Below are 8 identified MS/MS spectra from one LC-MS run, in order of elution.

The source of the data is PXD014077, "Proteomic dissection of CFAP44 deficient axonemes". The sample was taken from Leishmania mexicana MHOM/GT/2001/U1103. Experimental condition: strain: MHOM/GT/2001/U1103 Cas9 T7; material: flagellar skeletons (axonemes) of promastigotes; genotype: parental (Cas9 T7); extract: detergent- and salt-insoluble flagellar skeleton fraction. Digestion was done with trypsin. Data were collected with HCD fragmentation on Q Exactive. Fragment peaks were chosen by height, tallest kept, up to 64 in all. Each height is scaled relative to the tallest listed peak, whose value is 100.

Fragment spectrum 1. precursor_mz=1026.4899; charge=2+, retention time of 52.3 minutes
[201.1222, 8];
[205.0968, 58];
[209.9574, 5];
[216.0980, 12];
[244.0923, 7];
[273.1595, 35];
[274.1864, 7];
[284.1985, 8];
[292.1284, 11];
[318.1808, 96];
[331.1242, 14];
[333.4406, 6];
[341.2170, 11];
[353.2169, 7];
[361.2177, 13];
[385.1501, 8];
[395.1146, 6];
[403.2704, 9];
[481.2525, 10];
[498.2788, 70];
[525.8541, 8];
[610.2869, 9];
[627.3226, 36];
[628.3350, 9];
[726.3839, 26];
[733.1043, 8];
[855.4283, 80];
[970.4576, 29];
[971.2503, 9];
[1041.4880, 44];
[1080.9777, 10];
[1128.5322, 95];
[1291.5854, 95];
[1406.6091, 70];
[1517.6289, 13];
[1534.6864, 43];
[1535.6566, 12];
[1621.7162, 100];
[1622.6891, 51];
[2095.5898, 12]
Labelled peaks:
- 201.1222: int. LS
- 205.0968: b2
- 216.0980: int. SQ
- 244.0923: int. QD
- 274.1864: y2
- 284.1985: int. GLL
- 318.1808: b3
- 331.1242: int. SQD
- 361.2177: y3
- 481.2525: y4-NH3
- 498.2788: y4
- 610.2869: y5-NH3
- 627.3226: y5
- 628.3350: b6-H2O
- 726.3839: y6
- 855.4283: y7
- 970.4576: y8
- 1041.4880: y9
- 1128.5322: y10
- 1291.5854: y11
- 1406.6091: y12
- 1517.6289: y13-NH3
- 1534.6864: y13
- 1621.7162: y14
Putative IDs:
1. FGLLSQDYSADEVEHSVR: very high
Modifications: none
Molecular formula: C89H134N24O32
Mass error: +2.8 ppm
Bond coverage: 15 of 17

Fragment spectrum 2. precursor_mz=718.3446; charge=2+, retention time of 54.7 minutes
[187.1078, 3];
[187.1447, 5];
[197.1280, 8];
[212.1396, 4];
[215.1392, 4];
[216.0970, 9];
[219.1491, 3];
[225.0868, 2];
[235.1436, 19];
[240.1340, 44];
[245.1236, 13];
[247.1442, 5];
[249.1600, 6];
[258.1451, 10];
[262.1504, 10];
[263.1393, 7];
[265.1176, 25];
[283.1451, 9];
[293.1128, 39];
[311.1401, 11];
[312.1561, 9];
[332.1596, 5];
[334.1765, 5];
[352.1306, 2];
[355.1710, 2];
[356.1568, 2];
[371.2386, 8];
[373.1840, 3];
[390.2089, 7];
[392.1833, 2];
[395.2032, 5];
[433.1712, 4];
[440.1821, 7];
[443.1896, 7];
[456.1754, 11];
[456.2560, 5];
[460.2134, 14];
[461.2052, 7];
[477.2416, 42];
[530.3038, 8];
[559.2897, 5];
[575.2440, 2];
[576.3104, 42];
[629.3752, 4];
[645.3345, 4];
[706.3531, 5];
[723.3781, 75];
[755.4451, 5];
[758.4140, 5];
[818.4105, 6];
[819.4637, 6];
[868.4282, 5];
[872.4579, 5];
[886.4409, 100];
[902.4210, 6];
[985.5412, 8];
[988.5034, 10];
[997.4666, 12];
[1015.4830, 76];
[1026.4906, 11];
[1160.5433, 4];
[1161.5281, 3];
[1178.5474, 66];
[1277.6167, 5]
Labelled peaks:
- 187.1078: int. SV
- 216.0970: int. SQ
- 219.1491: int. FV-CO
- 235.1436: int. VY-CO
- 240.1340: b3-H2O
- 245.1236: y2-NH3
- 247.1442: int. FV
- 258.1451: b3
- 262.1504: y2
- 263.1393: int. VY
- 265.1176: int. YE-CO
- 283.1451: int. YF-CO
- 293.1128: int. YE
- 311.1401: int. YF
- 334.1765: int. FVS
- 373.1840: y3-NH3
- 390.2089: y3
- 392.1833: int. VYE
- 440.1821: int. EYF
- 456.1754: int. YEY
- 460.2134: y4-NH3
- 477.2416: y4
- 576.3104: y5
- 706.3531: y6-NH3
- 723.3781: y6
- 868.4282: y7-H2O
- 886.4409: y7
- 997.4666: y8-H2O
- 1015.4830: y8
- 1160.5433: y9-H2O
- 1161.5281: y9-NH3
- 1178.5474: y9
- 1277.6167: y10
Putative IDs:
1. ASVYEYFVSQSR: very high
Modifications: none
Molecular formula: C65H94N16O21
Mass error: -2.3 ppm
Bond coverage: 9 of 11

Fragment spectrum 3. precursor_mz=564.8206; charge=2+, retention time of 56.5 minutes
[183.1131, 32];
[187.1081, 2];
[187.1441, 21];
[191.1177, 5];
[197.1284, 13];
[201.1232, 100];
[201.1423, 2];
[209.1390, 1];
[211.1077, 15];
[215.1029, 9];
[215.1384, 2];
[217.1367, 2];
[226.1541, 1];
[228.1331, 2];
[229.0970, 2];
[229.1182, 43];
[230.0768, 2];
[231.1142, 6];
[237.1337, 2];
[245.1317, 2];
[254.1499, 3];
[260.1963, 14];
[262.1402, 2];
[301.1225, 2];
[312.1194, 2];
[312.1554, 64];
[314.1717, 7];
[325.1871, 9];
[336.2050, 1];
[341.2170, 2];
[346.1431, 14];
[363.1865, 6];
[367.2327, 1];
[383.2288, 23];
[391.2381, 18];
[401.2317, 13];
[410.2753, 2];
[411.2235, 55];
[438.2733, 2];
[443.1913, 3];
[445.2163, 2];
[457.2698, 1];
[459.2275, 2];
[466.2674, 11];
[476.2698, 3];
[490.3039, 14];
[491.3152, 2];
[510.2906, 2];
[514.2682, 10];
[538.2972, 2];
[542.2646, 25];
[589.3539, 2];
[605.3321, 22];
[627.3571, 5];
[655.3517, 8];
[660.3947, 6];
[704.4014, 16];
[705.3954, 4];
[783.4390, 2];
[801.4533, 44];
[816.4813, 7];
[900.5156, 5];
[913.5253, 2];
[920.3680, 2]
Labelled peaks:
- 187.1081: int. VD-CO
- 197.1284: int. VP
- 201.1232: a2
- 211.1077: b2-H2O
- 215.1029: int. VD
- 217.1367: int. ML-CO
- 229.1182: b2
- 231.1142: int. VM
- 245.1317: int. ML
- 260.1963: y2
- 312.1554: int. PVD
- 314.1717: int. VDV
- 346.1431: int. DVM
- 391.2381: y3
- 401.2317: y7 2+
- 411.2235: int. VPVD
- 459.2275: int. DVML
- 490.3039: y4
- 542.2646: int. PVDVM
- 605.3321: y5
- 655.3517: int. PVDVML
- 704.4014: y6
- 783.4390: y7-H2O
- 801.4533: y7
- 900.5156: y8
Putative IDs:
1. EVVPVDVMLK: very high
Modifications: none
Molecular formula: C51H89N11O15S
Mass error: +0.5 ppm
Bond coverage: 7 of 9

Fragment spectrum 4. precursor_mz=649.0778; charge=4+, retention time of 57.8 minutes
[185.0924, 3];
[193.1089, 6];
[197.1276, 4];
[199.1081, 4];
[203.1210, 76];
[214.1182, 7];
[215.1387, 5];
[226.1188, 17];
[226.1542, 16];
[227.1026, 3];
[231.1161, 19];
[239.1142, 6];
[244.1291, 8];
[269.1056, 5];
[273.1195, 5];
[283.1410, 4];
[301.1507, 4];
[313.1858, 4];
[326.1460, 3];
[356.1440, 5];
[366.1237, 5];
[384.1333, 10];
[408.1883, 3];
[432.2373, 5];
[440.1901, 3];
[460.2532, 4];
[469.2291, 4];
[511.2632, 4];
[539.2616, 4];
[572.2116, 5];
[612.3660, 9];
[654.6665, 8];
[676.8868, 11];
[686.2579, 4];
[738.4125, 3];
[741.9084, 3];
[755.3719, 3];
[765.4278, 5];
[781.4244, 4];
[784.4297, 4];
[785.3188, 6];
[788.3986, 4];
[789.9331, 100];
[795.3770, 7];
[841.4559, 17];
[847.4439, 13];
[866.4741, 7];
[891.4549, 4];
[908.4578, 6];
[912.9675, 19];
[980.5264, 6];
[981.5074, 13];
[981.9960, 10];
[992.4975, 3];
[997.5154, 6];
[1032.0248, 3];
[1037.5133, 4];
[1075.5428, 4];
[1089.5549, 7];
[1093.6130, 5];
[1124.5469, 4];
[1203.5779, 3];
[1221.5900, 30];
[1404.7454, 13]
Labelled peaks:
- 199.1081: int. PE-CO
- 203.1210: a2
- 214.1182: int. VN
- 227.1026: int. PE
- 231.1161: b2
- 239.1142: int. TH
- 269.1056: int. HM
- 273.1195: y2-NH3
- 283.1410: int. VNS-H2O
- 301.1507: int. VNS
- 313.1858: int. VVN
- 326.1460: int. STH
- 356.1440: int. PEE
- 384.1333: int. HMD
- 440.1901: int. NSTH
- 460.2532: y4
- 469.2291: int. PEEL
- 612.3660: y11 2+
- 654.6665: y17 3+
- 676.8868: y12 2+
- 738.4125: int. PEELLR
- 755.3719: y20 3+
- 781.4244: y14-NH3 2+
- 784.4297: y7
- 788.3986: y21 3+
- 789.9331: y14 2+
- 841.4559: y8
- 847.4439: y15 2+
- 912.9675: y16 2+
- 980.5264: y9-NH3
- 981.5074: y17 2+
- 1032.0248: y18 2+
- 1075.5428: y19 2+
- 1093.6130: y10-NH3
Putative IDs:
1. MVVNSTHMDPEELLRGPNLAVDR: very high
Modifications: none
Molecular formula: C109H181N33O36S2
Mass error: +1.3 ppm
Bond coverage: 13 of 22

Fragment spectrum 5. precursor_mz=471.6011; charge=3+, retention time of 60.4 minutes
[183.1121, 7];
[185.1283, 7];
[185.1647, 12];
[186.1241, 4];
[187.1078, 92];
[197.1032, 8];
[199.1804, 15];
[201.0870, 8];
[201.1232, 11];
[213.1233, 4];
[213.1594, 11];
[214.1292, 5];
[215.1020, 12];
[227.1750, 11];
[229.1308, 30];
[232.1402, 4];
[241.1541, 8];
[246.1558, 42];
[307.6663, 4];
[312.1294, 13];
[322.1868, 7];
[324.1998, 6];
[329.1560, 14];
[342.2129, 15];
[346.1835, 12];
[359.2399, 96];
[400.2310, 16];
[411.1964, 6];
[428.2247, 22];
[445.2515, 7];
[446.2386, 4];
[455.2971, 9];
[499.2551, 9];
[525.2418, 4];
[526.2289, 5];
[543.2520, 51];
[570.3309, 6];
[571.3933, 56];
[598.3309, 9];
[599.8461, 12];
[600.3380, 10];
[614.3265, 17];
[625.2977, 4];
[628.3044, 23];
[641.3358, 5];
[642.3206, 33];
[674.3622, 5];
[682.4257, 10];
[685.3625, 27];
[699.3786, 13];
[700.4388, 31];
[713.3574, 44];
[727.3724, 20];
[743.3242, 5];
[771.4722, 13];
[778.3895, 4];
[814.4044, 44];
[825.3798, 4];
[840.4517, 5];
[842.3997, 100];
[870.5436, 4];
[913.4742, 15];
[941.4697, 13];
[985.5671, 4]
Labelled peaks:
- 185.1283: int. LA
- 185.1647: int. VL-CO
- 187.1078: a2
- 199.1804: int. LL-CO
- 201.0870: int. AE
- 213.1594: int. VL
- 214.1292: int. GR
- 215.1020: b2
- 227.1750: int. LL
- 229.1308: y2-NH3
- 246.1558: y2
- 329.1560: int. GRD
- 342.2129: y3-NH3
- 359.2399: y3
- 400.2310: a4
- 411.1964: b4-NH3
- 428.2247: b4
- 455.2971: y4-NH3
- 525.2418: b5-H2O
- 526.2289: b5-NH3
- 543.2520: b5
- 571.3933: y5
- 599.8461: y11 2+
- 614.3265: a6
- 625.2977: b6-NH3
- 642.3206: b6
- 682.4257: y6-H2O
- 685.3625: a7
- 700.4388: y6
- 713.3574: b7
- 771.4722: y7
- 814.4044: a8
- 825.3798: b8-NH3
- 842.3997: b8
- 870.5436: y8
- 913.4742: a9
- 941.4697: b9
- 985.5671: y9
Putative IDs:
1. DVGRDVAEVLLAR: very high
Modifications: none
Molecular formula: C60H105N19O20
Mass error: +2.2 ppm
Bond coverage: 9 of 12

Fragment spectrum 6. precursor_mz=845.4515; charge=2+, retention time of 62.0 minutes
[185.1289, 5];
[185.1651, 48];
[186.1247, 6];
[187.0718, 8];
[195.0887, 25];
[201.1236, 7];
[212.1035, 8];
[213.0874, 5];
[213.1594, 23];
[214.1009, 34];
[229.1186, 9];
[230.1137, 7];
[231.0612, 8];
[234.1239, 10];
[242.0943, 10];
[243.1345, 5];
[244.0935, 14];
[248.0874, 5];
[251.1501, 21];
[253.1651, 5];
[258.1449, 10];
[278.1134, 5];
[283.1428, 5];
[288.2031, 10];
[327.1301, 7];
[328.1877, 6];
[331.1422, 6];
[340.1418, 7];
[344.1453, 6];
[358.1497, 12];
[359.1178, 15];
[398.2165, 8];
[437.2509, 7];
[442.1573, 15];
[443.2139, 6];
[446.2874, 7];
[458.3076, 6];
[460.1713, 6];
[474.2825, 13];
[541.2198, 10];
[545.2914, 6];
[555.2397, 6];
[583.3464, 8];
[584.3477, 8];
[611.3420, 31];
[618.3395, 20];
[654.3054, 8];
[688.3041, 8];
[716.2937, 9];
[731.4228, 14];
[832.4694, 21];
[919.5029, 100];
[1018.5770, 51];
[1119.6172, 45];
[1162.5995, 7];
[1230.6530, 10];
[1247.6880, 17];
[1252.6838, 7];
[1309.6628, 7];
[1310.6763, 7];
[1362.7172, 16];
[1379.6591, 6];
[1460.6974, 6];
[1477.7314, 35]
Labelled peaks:
- 185.1651: a2
- 201.1236: int. TV
- 212.1035: int. QT-H2O
- 213.1594: b2
- 229.1186: int. ID
- 230.1137: int. QT
- 231.0612: int. DD
- 244.0935: int. DQ
- 288.2031: y2
- 328.1877: b3
- 331.1422: int. C(+57.02)AV
- 344.1453: int. IDD
- 359.1178: int. DDQ
- 443.2139: b4
- 458.3076: y4
- 618.3395: y5
- 654.3054: b6-H2O
- 731.4228: y6
- 832.4694: y7
- 919.5029: y8
- 1018.5770: y9
- 1119.6172: y10
- 1230.6530: y11-NH3
- 1247.6880: y11
- 1362.7172: y12
- 1460.6974: y13-NH3
- 1477.7314: y13
Putative IDs:
1. VIDDQTVSTIC(+57.02)AVLR: high
Modifications: carbamidomethylation on C11
Molecular formula: C71H124N20O25S
Mass error: +6.9 ppm
Bond coverage: 11 of 14

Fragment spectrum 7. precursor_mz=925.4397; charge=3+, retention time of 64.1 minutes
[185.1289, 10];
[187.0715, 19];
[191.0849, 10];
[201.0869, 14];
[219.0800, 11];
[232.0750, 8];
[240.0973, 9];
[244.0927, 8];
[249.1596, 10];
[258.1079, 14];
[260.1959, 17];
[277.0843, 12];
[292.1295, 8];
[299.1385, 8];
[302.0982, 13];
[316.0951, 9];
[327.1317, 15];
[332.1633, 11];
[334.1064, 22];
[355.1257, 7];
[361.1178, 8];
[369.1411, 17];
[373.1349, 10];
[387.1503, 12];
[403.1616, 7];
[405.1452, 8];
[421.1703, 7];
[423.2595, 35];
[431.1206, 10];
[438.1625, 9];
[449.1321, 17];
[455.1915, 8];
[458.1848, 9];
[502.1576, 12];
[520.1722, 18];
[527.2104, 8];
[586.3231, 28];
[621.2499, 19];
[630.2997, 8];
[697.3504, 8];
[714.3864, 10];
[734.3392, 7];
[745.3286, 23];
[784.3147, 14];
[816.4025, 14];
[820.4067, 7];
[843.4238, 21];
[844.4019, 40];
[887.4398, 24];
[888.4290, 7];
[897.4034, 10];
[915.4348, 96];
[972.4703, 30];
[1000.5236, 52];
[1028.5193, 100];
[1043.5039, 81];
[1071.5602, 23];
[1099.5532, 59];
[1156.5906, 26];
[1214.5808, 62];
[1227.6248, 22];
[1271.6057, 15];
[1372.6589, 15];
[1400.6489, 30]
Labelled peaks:
- 185.1289: int. AI
- 187.0715: int. AD
- 191.0849: int. M(+15.99)A-CO
- 201.0869: int. AE
- 219.0800: int. M(+15.99)A
- 232.0750: b2
- 240.0973: int. EQ-H2O
- 244.0927: int. ADG
- 258.1079: int. EQ
- 260.1959: y2
- 277.0843: int. EM(+15.99)
- 292.1295: int. QY
- 299.1385: int. YY-CO
- 302.0982: int. DGE
- 316.0951: int. GEM(+15.99)-H2O
- 327.1317: int. YY
- 332.1633: int. M(+15.99)AI
- 334.1064: int. GEM(+15.99)
- 361.1178: b3
- 369.1411: int. EEQ-H2O
- 373.1349: int. ADGE
- 387.1503: int. EEQ
- 403.1616: int. C(+57.02)EI
- 405.1452: int. GEM(+15.99)A
- 421.1703: int. EQY
- 423.2595: y3
- 449.1321: int. DGEM(+15.99)
- 455.1915: int. QYY
- 458.1848: int. AEEQ
- 586.3231: y4
- 630.2997: b5
- 697.3504: y5-NH3
- 714.3864: y5
- 745.3286: b6
- 816.4025: a7
- 843.4238: y6
- 844.4019: b7
- 887.4398: a8
- 915.4348: b8
- 972.4703: y7
- 1000.5236: a9
- 1028.5193: b9
- 1043.5039: y8
- 1071.5602: a10
- 1099.5532: b10
- 1156.5906: y9
- 1214.5808: b11
- 1227.6248: y10
- 1271.6057: b12
- 1372.6589: a13
- 1400.6489: b13
Putative IDs:
1. AC(+57.02)EIRDVAIADGEM(+15.99)AIAEEQYYIK: very high
Modifications: carbamidomethylation on C2 and oxidation on M14
Molecular formula: C119H188N30O42S2
Mass error: +1.2 ppm
Bond coverage: 20 of 23

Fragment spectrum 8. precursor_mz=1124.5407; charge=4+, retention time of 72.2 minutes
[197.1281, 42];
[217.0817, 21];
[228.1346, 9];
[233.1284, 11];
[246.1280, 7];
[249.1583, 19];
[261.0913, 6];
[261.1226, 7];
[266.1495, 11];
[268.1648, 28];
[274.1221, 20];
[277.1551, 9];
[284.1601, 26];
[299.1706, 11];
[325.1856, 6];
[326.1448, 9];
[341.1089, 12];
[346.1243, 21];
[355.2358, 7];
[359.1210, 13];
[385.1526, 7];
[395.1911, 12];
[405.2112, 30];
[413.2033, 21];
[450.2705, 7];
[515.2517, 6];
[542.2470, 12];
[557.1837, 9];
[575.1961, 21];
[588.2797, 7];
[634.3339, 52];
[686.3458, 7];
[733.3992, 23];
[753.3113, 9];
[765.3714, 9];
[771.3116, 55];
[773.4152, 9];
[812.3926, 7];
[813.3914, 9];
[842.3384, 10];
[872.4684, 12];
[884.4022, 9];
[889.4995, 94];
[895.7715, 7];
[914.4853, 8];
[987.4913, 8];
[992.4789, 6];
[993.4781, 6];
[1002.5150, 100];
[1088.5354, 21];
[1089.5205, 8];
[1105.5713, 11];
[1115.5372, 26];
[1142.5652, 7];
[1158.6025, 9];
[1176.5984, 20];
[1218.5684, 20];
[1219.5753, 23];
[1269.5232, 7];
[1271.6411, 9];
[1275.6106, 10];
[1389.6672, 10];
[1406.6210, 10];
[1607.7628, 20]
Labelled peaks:
- 197.1281: int. PV
- 217.0817: int. SE
- 228.1346: int. IN
- 233.1284: int. PY-CO
- 246.1280: int. LC(+57.02)-CO
- 249.1583: a2
- 261.0913: int. ME
- 261.1226: int. PY
- 266.1495: int. PVS-H2O
- 268.1648: int. APV
- 274.1221: int. LC(+57.02)
- 277.1551: b2
- 284.1601: int. PVS
- 299.1706: int. NLA
- 346.1243: int. SEE
- 355.2358: int. LQL
- 359.1210: int. EGGD
- 405.2112: b3
- 413.2033: int. PVSE
- 542.2470: int. PVSEE
- 634.3339: y5
- 765.3714: b6
- 773.4152: y6-NH3
- 812.3926: y13 2+
- 872.4684: y7-NH3
- 889.4995: y7
- 987.4913: y8-NH3
- 992.4789: b8
- 993.4781: b8 13C
- 1002.5150: y17 2+
- 1088.5354: y19 2+
- 1105.5713: b9
- 1115.5372: y9-NH3
- 1158.6025: b10-H2O
- 1176.5984: b10
- 1218.5684: y21 2+
- 1389.6672: y25 2+
- 1406.6210: y11-NH3
Putative IDs:
1. YLQLC(+57.02)SINLAPVSEEGGDIMEGDPVALSLC(+57.02)MQDVRPYAQR: high
Modifications: carbamidomethylation on C5 and carbamidomethylation on C30
Molecular formula: C192H308N52O64S4
Mass error: +0.2 ppm
Bond coverage: 13 of 39